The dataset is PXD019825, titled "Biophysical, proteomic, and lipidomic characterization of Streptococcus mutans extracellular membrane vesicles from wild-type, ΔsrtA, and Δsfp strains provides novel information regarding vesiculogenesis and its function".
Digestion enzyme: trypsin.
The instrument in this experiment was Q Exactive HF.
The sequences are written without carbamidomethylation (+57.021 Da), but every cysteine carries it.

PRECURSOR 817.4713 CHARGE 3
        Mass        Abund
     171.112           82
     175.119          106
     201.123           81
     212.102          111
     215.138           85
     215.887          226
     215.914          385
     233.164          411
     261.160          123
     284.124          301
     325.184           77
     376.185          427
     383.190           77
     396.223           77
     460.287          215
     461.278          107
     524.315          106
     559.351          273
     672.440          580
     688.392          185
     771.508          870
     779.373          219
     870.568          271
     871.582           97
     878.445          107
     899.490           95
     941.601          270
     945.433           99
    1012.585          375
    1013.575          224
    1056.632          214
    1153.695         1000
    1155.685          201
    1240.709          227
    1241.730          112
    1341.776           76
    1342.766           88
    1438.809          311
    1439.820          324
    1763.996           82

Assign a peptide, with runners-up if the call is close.
* FLDIKAPNLPTSPDAVVIVATIR 0.99

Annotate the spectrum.
y1 +R (175.119) | y4 +ATI (460.287) | y5 +V (559.351) | y6 +I (672.440) | y7 +V (771.508) | y8 +V (870.568) | y9 +A (941.601) | y10 +D (1056.632) | y11 +P (1153.695) | y12 +S (1240.709) | y13 +T (1341.776) | y14 +P (1438.809) | b2 +FL (261.160) | b3 +D (376.185) | b6 +IKA (688.392) | b8 +PN (899.490) | b9 +L (1012.585) | a2 (233.164) | internal AV (171.112) | internal PN (212.102) | internal TI (215.138) | internal PDA (284.124) | internal PNL (325.184) | internal PTSP (383.190) | internal APNL (396.223) | y14 isotope (1439.820)

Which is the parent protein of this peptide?
Formate--tetrahydrofolate ligase (fhs, Q59925), residues 310 to 332.

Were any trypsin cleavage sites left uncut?
No cut occurred after K5, so the count is 1.